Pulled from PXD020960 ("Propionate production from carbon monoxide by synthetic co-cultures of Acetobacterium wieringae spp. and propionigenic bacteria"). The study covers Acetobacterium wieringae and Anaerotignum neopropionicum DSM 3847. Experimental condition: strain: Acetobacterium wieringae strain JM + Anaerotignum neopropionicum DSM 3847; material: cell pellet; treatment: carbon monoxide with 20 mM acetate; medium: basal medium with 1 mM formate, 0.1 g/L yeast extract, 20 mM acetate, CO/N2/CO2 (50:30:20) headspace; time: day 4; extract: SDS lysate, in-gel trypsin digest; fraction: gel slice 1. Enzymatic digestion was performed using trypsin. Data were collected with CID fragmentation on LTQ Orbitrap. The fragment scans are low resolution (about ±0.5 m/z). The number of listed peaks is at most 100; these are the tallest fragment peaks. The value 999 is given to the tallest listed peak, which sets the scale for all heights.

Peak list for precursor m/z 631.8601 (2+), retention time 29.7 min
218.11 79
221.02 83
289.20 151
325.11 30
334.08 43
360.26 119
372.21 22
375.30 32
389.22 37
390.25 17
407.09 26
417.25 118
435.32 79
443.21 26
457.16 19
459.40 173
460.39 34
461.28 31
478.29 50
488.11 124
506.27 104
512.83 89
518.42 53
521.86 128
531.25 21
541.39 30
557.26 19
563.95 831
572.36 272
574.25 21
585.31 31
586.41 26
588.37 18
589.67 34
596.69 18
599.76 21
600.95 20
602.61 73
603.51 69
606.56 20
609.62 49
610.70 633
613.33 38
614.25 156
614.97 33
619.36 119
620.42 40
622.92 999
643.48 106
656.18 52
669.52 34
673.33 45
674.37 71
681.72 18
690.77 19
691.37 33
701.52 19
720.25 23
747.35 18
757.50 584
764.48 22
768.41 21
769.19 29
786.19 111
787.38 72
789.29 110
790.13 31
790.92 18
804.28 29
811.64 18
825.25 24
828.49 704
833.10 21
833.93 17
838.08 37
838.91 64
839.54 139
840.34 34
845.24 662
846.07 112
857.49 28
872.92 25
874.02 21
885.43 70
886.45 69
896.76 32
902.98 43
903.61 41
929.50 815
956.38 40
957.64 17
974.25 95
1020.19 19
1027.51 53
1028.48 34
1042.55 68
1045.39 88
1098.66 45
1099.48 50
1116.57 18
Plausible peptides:
1. YGLTANAIVAAAK 99%
Modifications: none
Molecular formula: C57H95N15O17
Theoretical neutral mass: 1261.7030 Da
Share of listed intensity explained: 52%
Backbone bonds with an ion: 11 of 12
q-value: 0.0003
Observed mass: 1261.706 Da
Order taken from the database: Y1-G2
Peak identities:
- 218.11: y2
- 289.20: y3
- 360.26: y4
- 459.40: y5
- 572.36: y6
- 643.48: y7
- 757.50: y8
- 828.49: y9
- 929.50: y10
- 1042.55: y11
- 521.86: y11++
- 221.02: b2
- 334.08: b3
- 435.32: b4
- 506.27: b5
- 691.37: b7
- 903.61: b9
- 1116.57: b12
- 512.83: y11-H2O++
- 417.25: b4-H2O
- 488.11: b5-H2O
- 673.33: b7-H2O
- 674.37: b7-NH3
- 885.43: b9-H2O
- 1027.51: b11-H2O
- 1098.66: b12-H2O
- 478.29: a5
- 622.92: precursor-H2O++
- 460.39: y5 iso1